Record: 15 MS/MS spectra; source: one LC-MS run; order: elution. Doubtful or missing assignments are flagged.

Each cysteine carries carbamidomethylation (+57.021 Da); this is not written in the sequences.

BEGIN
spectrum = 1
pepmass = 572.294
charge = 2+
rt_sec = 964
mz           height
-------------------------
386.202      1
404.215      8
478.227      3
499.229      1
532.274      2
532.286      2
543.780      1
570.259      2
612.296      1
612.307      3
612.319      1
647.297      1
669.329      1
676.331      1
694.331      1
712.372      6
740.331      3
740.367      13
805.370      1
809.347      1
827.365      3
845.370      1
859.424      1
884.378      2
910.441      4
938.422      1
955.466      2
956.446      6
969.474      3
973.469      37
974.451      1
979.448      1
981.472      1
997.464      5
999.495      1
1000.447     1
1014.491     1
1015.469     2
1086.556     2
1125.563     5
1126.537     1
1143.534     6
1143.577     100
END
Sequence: unknown

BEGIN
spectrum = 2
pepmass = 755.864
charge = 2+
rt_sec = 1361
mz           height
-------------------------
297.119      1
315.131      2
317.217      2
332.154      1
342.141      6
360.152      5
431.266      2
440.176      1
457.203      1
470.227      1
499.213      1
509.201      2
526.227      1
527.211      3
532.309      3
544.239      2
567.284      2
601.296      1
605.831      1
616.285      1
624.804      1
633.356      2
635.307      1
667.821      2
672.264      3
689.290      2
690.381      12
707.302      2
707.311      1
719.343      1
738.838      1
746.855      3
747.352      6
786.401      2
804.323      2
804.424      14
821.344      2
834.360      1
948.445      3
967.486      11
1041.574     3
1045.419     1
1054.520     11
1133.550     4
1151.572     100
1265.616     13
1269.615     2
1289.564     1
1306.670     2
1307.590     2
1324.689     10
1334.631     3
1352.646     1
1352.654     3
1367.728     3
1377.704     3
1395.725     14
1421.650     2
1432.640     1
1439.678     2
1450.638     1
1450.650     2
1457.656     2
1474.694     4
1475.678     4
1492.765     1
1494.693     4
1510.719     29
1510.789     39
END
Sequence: unassigned

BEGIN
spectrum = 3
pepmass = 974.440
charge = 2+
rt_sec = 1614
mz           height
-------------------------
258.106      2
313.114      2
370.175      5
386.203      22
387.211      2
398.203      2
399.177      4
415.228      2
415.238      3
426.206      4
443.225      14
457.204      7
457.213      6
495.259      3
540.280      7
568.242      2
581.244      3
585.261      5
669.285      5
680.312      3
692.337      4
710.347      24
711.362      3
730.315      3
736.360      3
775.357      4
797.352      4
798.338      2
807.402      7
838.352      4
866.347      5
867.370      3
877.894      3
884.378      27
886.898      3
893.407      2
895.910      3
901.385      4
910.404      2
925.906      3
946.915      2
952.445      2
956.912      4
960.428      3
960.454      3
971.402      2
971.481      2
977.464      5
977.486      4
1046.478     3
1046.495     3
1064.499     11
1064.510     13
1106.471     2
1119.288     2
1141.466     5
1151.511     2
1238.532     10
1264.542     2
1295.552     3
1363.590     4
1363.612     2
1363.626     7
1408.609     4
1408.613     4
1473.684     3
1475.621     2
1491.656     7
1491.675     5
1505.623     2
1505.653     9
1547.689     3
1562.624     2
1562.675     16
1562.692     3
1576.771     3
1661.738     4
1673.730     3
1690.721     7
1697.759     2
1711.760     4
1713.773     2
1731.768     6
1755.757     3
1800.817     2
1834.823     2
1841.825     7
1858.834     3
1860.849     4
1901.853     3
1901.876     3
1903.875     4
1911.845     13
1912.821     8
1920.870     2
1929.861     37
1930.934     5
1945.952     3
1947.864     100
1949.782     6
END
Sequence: unassigned

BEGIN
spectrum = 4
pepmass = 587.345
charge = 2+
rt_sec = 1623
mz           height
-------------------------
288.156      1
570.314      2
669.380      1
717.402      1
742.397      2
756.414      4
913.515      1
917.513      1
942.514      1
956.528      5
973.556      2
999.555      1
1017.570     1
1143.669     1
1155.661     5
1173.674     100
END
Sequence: no confident match

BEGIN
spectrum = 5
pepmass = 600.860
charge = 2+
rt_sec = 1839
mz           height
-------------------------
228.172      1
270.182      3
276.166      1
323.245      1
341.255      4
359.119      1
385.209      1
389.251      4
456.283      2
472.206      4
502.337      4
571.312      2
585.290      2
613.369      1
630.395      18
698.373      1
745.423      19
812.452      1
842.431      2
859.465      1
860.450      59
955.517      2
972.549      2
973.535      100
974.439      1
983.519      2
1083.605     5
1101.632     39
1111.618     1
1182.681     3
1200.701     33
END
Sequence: VKIDNQIITR selected as M+1, 90%
Labelled peaks:
y5+ 630.395
b3+ 341.255
y3+ 389.251
y4+ 502.337
y8+ 972.549
y8-NH3+ 955.517
y7-NH3+ 842.431
b4+ 456.283
y5-NH3+ 613.369
y7+ 859.465
b3-H2O+ 323.245
y2+ 276.166
b2+ 228.172

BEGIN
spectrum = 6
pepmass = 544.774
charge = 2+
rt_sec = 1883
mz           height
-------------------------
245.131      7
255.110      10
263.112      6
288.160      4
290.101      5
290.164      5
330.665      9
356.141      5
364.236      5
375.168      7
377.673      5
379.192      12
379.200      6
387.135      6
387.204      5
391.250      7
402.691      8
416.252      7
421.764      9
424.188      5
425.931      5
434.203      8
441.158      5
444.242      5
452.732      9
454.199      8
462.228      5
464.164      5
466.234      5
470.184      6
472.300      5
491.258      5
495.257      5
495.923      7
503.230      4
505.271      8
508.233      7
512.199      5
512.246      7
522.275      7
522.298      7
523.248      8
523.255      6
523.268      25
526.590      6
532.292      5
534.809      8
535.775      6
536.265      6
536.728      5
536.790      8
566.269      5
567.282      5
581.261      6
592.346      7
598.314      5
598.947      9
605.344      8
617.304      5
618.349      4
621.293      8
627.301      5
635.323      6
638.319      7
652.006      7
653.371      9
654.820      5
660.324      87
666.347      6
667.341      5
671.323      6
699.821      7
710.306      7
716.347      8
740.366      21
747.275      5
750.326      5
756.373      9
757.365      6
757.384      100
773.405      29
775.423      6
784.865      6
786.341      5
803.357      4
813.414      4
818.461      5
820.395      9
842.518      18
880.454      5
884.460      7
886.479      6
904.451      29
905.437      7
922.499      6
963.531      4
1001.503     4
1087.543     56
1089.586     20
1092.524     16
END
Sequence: SPFPEEINR, 50%
Labelled peaks:
y6+ 757.384
y5+ 660.324
y7+ 904.451
y6-NH3+ 740.366
y6++ 379.192
y5++ 330.665
y7++ 452.732
prec-H2O++ 535.775
prec-NH3++ 536.265
y8+ 1001.503

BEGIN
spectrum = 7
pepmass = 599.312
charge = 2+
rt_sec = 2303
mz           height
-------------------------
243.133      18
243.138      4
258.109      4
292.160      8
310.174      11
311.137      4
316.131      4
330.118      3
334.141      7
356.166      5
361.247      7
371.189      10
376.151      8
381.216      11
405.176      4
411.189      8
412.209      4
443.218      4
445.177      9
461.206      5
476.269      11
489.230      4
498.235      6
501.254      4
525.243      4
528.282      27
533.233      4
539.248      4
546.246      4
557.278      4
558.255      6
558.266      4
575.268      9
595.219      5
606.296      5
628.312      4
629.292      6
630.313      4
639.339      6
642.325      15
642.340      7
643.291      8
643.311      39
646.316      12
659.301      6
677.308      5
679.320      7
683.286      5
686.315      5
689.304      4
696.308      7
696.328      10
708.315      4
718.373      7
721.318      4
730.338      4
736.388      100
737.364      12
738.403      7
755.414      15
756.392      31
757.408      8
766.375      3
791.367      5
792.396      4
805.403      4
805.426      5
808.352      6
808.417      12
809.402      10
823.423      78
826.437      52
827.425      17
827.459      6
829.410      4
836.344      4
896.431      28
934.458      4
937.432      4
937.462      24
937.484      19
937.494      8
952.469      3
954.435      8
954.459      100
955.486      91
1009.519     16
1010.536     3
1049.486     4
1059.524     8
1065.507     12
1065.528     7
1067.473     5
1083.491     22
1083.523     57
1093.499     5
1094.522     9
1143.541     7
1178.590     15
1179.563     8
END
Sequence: no confident match
Some peaks fit a peptide that may have been co-isolated: LEMSPYDLTK, charge 2, m/z 598.80; its peaks: b2+ 243.133, y3+ 361.247, b4+ 461.206, y4+ 476.269, b5+ 558.255, y5+ 639.339, b6+ 721.318, y6+ 736.388, y7+ 823.423, b7+ 836.344, y8+ 954.459

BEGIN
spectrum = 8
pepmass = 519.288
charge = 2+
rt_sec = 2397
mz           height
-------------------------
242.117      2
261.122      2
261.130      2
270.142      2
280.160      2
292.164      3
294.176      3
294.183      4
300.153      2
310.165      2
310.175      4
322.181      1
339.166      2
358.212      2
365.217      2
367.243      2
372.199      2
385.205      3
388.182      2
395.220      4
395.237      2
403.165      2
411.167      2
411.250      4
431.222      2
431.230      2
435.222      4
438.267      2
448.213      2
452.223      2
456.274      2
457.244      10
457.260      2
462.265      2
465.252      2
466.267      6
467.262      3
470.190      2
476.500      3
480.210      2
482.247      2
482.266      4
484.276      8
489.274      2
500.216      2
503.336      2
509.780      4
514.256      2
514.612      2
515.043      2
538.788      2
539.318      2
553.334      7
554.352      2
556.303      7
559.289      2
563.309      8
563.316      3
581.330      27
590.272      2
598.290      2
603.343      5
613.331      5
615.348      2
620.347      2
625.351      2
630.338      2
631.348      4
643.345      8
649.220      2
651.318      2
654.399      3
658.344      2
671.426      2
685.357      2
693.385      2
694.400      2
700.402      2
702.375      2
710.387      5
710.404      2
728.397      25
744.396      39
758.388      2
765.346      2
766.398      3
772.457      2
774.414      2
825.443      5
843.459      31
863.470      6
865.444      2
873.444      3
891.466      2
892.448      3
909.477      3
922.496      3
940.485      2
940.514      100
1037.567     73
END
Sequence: unassigned

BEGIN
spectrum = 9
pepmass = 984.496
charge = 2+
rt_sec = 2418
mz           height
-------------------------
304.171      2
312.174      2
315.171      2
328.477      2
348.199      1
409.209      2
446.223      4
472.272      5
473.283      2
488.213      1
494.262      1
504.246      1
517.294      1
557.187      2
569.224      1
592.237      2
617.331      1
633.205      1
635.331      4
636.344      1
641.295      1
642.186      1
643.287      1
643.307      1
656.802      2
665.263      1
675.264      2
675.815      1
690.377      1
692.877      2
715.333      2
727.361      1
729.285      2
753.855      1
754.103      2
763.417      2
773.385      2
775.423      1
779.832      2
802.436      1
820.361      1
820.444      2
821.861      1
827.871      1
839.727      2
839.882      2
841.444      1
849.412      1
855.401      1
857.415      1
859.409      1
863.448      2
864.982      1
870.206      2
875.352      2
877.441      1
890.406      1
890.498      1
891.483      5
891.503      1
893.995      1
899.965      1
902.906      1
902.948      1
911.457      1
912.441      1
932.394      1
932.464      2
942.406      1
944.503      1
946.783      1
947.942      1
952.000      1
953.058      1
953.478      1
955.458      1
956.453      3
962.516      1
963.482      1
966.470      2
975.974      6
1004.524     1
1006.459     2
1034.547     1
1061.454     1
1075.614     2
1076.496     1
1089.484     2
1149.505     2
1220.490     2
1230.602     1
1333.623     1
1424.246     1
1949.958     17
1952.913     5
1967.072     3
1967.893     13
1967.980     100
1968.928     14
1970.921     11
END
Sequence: no confident match

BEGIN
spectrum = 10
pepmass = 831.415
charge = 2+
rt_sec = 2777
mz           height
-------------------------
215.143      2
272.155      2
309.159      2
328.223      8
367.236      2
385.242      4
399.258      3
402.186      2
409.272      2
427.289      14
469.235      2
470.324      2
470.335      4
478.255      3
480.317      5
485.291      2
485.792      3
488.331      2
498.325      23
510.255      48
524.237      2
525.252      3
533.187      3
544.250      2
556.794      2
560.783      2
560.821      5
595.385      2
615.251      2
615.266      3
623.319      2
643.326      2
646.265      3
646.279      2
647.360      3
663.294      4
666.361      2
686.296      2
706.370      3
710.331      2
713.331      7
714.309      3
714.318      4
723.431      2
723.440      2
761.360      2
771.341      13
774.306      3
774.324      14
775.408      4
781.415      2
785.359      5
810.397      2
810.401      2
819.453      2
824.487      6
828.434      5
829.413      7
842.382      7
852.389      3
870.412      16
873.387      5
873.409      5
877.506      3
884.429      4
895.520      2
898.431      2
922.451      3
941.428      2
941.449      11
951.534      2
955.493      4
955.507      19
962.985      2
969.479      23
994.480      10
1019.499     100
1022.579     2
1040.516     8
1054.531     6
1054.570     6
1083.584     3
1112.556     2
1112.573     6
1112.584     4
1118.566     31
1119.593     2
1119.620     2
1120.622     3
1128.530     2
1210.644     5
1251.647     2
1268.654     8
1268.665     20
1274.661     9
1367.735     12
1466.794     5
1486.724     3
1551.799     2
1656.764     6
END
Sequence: unknown

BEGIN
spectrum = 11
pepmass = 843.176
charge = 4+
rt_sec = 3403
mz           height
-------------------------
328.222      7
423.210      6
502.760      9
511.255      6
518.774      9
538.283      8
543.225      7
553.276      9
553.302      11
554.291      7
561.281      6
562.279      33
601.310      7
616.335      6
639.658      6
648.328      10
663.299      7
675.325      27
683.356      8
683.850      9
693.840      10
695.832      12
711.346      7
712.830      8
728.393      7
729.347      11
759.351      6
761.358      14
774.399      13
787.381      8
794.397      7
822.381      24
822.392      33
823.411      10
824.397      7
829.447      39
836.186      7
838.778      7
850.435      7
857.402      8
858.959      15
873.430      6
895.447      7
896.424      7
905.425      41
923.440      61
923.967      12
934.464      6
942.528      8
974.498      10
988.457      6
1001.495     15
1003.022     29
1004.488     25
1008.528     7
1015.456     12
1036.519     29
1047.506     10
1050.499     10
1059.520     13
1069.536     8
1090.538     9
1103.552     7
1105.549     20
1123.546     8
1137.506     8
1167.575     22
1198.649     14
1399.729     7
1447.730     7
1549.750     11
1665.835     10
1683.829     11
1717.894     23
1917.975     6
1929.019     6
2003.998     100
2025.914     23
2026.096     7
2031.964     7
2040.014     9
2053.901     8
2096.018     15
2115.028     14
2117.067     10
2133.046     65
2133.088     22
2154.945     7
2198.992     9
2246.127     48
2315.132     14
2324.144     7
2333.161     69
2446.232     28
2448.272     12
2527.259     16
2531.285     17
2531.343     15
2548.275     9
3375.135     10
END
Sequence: not identified
Some peaks fit a peptide that may have been co-isolated: FREAGNFTISLEGTEGLFSNGQAIYLYDKK, charge 4, m/z 842.92; its peaks: b5+ 561.281, b6+ 675.325, b7+ 822.392, y6+ 829.447, b8+ 923.440, y7+ 942.528, b9+ 1036.519, b10+ 1123.546, y10+ 1198.649, y12+ 1399.729, y18+ 2003.998, y19+ 2133.046, y20+ 2246.127, y21+ 2333.161

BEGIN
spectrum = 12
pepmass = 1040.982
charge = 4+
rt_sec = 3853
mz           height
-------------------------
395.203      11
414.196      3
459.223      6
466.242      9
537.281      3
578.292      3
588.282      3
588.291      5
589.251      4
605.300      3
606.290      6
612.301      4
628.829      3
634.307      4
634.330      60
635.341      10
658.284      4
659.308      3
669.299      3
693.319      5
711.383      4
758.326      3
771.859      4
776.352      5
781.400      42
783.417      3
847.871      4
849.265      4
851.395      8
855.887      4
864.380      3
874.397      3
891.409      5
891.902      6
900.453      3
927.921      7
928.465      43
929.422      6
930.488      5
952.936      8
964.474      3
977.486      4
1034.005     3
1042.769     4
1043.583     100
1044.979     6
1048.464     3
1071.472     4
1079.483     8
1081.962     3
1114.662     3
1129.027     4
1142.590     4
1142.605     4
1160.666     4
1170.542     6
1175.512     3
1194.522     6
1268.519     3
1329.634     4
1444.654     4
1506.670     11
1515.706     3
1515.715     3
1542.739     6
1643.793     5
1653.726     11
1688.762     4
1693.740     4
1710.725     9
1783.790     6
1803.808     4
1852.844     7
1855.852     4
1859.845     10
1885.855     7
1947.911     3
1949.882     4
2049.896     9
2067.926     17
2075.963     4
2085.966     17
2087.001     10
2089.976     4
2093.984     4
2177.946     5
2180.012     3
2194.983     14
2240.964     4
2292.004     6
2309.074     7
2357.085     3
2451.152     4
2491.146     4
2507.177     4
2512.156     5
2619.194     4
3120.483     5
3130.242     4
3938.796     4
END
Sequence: no confident match

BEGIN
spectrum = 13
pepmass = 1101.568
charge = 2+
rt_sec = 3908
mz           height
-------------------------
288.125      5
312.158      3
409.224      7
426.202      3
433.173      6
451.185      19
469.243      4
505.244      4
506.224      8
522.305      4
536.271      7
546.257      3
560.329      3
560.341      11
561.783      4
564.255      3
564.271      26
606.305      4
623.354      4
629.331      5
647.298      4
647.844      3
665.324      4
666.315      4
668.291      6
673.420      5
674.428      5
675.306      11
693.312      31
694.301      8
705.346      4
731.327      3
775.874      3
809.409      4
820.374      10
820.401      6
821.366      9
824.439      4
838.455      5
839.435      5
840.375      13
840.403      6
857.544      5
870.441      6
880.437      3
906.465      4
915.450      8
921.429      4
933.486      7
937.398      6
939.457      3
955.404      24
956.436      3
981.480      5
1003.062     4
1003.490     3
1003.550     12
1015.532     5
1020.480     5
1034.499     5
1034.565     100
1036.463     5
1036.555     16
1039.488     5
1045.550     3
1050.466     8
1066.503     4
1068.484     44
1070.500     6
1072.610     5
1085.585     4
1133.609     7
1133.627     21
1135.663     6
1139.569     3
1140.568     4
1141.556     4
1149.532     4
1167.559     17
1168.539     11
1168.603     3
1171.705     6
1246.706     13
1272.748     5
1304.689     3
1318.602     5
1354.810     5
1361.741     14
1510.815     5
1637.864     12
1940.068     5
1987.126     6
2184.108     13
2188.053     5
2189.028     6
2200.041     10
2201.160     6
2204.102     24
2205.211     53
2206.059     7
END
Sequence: none found
Some peaks fit a peptide that may have been co-isolated: DATYIEFDLVPVTNTISFR, charge 2, m/z 1101.06; its peaks: b4+ 451.185, y4+ 522.305, y5+ 623.354, b6+ 693.312, b7+ 840.375, b8+ 955.404, y9+ 1034.565, b9+ 1068.484, y10+ 1133.627, b10+ 1167.559, y12+ 1361.741, y14+ 1637.864

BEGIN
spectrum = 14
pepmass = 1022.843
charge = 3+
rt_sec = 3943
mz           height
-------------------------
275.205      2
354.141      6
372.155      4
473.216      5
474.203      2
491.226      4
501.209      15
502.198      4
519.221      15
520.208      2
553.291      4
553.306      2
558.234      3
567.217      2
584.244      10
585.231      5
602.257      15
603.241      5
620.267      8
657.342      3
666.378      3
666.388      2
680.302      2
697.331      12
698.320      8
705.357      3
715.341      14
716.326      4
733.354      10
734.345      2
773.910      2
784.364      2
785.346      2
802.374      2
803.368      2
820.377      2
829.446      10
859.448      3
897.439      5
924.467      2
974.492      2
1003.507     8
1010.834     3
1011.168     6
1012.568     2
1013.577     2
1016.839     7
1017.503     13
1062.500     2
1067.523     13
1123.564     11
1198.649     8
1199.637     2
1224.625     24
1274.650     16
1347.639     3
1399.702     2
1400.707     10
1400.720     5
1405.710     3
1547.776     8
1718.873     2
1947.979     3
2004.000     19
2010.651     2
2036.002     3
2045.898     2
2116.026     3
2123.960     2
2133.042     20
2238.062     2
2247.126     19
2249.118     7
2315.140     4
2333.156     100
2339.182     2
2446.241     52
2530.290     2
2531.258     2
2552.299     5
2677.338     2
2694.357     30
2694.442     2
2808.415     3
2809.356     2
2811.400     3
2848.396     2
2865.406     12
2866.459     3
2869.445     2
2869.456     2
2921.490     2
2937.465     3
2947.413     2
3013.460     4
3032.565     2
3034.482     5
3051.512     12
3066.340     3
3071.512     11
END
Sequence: none found
Some peaks fit a peptide that may have been co-isolated: EAGNFTISLEGTEGLFSNGQAIYLYDKK, charge 3, m/z 1022.51; its peaks: b4+ 372.155, b5+ 519.221, b6+ 620.267, y5+ 666.378, b7+ 733.354, y6+ 829.446, y10+ 1198.649, y18+ 2004.000, y19+ 2133.042, y21+ 2333.156, y22+ 2446.241, y24+ 2694.357, y25+ 2808.415

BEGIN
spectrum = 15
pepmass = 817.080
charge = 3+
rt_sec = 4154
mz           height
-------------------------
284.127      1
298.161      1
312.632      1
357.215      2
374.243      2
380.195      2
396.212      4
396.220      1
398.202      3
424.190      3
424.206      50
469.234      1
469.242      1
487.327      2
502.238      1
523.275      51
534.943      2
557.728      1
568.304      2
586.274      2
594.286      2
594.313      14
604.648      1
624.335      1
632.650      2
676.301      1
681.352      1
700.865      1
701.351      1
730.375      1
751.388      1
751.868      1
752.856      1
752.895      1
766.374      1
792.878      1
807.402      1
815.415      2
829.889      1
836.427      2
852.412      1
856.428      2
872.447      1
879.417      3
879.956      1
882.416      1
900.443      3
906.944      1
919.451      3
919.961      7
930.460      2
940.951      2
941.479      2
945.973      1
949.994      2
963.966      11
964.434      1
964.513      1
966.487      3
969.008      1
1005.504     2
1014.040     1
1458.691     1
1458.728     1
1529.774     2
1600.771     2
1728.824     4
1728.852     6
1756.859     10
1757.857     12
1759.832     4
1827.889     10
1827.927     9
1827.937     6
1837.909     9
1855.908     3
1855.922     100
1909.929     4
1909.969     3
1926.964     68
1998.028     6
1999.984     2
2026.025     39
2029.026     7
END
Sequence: unidentified

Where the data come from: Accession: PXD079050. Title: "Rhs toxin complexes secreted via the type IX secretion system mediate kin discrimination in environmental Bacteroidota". The sample under study is from Chryseobacterium nematophagum. Conditions of this sample: material: culture supernatant (secreted proteins); genotype: wild type; time: overnight culture; extract: TCA precipitation. The proteins underwent trypsin digestion. The measurements were made on timsTOF HT.